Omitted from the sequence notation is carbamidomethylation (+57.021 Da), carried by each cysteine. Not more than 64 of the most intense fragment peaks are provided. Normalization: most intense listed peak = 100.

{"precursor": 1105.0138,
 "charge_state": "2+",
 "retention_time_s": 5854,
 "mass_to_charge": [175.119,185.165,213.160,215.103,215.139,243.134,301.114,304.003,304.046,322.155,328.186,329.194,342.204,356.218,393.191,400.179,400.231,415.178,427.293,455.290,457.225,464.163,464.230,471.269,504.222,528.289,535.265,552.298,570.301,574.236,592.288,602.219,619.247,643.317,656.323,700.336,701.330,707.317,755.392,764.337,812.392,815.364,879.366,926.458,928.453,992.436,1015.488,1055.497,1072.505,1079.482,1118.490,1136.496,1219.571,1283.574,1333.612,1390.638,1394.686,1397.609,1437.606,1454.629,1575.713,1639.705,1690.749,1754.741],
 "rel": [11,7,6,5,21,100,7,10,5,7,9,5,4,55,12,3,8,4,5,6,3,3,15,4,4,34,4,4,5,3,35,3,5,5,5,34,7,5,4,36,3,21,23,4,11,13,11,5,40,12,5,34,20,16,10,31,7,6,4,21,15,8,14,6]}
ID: LELVDGQGNFGSIDGDGAAAM[Oxidation]R, 0.99
Mods: oxidation on M21
Formula: C91H145N27O35S
Error: +0.6 ppm
Bond coverage: 19 of 21
Order taken from the database: L1-E2, G6-Q7
Peaks accounted for: 175.119 (y1+) | 185.165 (int LV-CO) | 213.160 (int LV) | 215.103 (int VD) | 215.139 (a2+) | 243.134 (b2+) | 301.114 (int DGQ) | 322.155 (y2+) | 328.186 (int LVD) | 329.194 (y3-CH4SO+) | 342.204 (int ELV) | 356.218 (b3+) | 393.191 (y3+) | 400.231 (y4-CH4SO+) | 427.293 (a4+) | 455.290 (b4+) | 464.230 (y4+) | 471.269 (y5-CH4SO+) | 528.289 (y6-CH4SO+) | 535.265 (y5+) | 552.298 (b5-H2O+) | 592.288 (y6+) | 643.317 (y7-CH4SO+) | 700.336 (y8-CH4SO+) | 707.317 (y7+) | 755.392 (b7+) | 764.337 (y8+) | 815.364 (y9-CH4SO+) | 879.366 (y9+) | 926.458 (b9+) | 928.453 (y10-CH4SO+) | 992.436 (y10+) | 1072.505 (y12-CH4SO+) | 1079.482 (y11+) | 1118.490 (y12-H2O+) | 1136.496 (y12+) | 1219.571 (y13-CH4SO+) | 1283.574 (y13+) | 1333.612 (y14-CH4SO+) | 1390.638 (y15-CH4SO+) | 1397.609 (y14+) | 1437.606 (y15-NH3+) | 1454.629 (y15+) | 1575.713 (y17-CH4SO+) | 1639.705 (y17+) | 1690.749 (y18-CH4SO+) | 1754.741 (y18+)

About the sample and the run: The material is from Helicobacter cinaedi CCUG 18818 = ATCC BAA-847. Sample conditions: strain: ATCC BAA-847. Protease for the digest: trypsin. Data were collected on Q Exactive HF.